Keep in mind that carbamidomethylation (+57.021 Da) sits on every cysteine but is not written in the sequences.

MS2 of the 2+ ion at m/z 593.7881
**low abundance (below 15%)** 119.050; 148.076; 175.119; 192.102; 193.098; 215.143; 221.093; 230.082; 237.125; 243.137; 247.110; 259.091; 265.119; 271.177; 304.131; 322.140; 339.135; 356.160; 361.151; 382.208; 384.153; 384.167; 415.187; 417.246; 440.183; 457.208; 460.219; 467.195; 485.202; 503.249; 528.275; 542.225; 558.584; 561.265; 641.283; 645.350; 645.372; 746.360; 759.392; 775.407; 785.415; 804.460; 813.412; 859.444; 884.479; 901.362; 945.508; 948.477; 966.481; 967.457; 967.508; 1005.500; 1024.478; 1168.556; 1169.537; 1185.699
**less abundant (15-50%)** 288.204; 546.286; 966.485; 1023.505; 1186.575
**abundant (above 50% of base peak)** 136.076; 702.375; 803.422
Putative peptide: YGYTGVEEIR
Match confidence: confident
PTMs: none; Molecular formula: C53H79N13O18; Mass error: -4.2 ppm; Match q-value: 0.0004; Source protein: P-type domain-containing protein (TASK_LOCUS3413, A0A0R3W127); Position in protein: 335-344; Measured neutral mass: 1185.562 Da
Ions assigned:
136.076	imm(Y)
175.119	y1
193.098	a2
221.093	b2
259.091	int. EE
265.119	int. YT
271.177	y2-17
288.204	y2
304.131	int. GYT-18
322.140	int. GYT
356.160	a3
384.153	b3
417.246	y3
457.208	a4
467.195	b4-18
485.202	b4
503.249	y9-18^2
528.275	y4-18
542.225	b5
546.286	y4
641.283	b6
645.350	y5
702.375	y6
785.415	y7-18
803.422	y7
948.477	y8-18
966.485	y8
1005.500	y9-18
1023.505	y9
1186.575	prec

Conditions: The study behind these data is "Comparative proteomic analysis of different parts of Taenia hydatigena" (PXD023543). The specimen is from Taenia hydatigena. Protease: trypsin. Which instrument? TripleTOF 5600.